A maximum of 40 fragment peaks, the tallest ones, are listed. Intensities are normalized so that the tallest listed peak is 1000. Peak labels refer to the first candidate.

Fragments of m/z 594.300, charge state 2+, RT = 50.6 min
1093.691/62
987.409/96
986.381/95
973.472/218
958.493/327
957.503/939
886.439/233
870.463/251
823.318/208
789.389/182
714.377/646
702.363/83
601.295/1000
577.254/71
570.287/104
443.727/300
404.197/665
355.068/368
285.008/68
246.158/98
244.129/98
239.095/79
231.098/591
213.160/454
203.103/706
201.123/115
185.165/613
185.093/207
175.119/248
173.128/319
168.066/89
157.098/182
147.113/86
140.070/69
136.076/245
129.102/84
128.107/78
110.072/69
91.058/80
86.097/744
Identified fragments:
86.10: imm(L/I)
129.10: int(GV-CO)
157.10: int(GV)
175.12: y1
185.17: int(VL-CO)
203.10: a2
213.16: int(VL)
231.10: b2
244.13: int(SGV)
246.16: y2
601.30: y5
714.38: y6
870.46: y8
957.50: y9
Candidate peptides:
  TESGVLPEEAR (prob. 0.99)
Monoisotopic mass: 1186.5830 Da
Intensity explained: 60%
Bonds covered: 6 of 10
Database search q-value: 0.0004
Protein: ATP-dependent RNA helicase DDX24 (Ddx24, Q9ESV0)
Order not shown by the fragments: T1-E2, G4-V5, P7-E9

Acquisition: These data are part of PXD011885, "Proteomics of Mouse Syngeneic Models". The material is from Mus musculus. Recorded for this sample: strain: CT26; tumor type: colorectal cancer; extract: membrane-enriched fraction. Proteins were subjected to digestion with trypsin. Instrument: Q Exactive; fragmentation: HCD.